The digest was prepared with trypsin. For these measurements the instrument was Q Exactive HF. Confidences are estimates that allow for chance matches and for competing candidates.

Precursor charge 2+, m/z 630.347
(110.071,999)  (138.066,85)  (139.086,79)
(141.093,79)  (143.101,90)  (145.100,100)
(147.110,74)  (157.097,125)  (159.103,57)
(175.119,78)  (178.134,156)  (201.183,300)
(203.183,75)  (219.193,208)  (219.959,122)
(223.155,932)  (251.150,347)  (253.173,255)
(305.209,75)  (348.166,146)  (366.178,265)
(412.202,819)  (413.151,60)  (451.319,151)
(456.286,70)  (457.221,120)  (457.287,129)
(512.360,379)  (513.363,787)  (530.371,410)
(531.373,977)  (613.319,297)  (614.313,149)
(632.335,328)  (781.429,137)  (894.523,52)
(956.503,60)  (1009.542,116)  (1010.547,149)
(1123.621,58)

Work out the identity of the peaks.
110.071 -> imm H, 223.155 -> a2, 251.150 -> b2, 348.166 -> b3-H2O, 366.178 -> b3, 451.319 -> y1, 781.429 -> y4, 894.523 -> y5, 1009.542 -> y6

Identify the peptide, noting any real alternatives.
HIDISNEK[iTRAQ8plex]
Confidence: 0.98
Also possible: n/a

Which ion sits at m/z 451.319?
m/z 451.319 is identified as y1, representing the last residue (K), charge 1+.

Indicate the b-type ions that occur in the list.
b2 and b3.

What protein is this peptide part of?
Hemocyanin (A0A1Y0DT76), residues 326 to 333; number of other genes with the same peptide: 4.